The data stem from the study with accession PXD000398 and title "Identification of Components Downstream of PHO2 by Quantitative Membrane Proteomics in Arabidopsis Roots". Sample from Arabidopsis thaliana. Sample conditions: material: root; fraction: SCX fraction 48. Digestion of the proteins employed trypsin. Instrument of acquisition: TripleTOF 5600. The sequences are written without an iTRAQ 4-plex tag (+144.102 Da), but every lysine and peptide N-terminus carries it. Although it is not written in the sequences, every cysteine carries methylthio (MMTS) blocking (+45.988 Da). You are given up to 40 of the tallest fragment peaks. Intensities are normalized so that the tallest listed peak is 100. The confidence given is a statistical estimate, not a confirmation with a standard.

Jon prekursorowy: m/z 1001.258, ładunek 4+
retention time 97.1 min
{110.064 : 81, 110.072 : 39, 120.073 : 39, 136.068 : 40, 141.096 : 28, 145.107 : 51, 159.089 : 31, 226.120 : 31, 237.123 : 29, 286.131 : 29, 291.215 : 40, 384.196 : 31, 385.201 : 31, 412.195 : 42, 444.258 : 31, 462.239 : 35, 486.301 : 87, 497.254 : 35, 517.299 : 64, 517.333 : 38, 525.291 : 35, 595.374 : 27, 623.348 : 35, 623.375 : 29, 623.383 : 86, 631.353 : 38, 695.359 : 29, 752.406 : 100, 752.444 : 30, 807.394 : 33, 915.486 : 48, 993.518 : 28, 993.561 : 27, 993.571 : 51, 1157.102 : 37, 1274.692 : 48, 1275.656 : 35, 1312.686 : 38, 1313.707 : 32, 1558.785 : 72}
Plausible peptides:
  IIDHEIQFGDYTIPAGWIFM(ox)GYPYVHFNPEK: 90%
Molecular formula: C186[13C]6H269N41[15N]2O49S
Monoisotopic mass: 4000.9742 Da
Intensity explained: 38%
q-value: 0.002
Measured neutral mass: 4001.003 Da
Residues the ladder does not order: I1-D3, I6-Q7, F8-D10, Y11-V25, H26-F27, N28-E30
Explained peaks:
{110.064 : 81 = n/a, 110.072 : 39 = imm(H), 120.073 : 39 = n/a, 136.068 : 40 = n/a, 141.096 : 28 = n/a, 145.107 : 51 = n/a, 159.089 : 31 = imm(W), 226.120 : 31 = int(PAG), 237.123 : 29 = n/a, 286.131 : 29 = n/a, 291.215 : 40 = y1, 384.196 : 31 = n/a, 385.201 : 31 = n/a, 412.195 : 42 = n/a, 444.258 : 31 = n/a, 462.239 : 35 = n/a, 486.301 : 87 = b3, 497.254 : 35 = int(PYVH), 517.299 : 64 = n/a, 517.333 : 38 = n/a, 525.291 : 35 = n/a, 595.374 : 27 = a4, 623.348 : 35 = n/a, 623.375 : 29 = b4, 623.383 : 86 = n/a, 631.353 : 38 = y4, 695.359 : 29 = n/a, 752.406 : 100 = b5, 752.444 : 30 = n/a, 807.394 : 33 = n/a, 915.486 : 48 = y6, 993.518 : 28 = n/a, 993.561 : 27 = b7, 993.571 : 51 = n/a, 1157.102 : 37 = n/a, 1274.692 : 48 = n/a, 1275.656 : 35 = n/a, 1312.686 : 38 = b10, 1313.707 : 32 = n/a, 1558.785 : 72 = b12-H2O}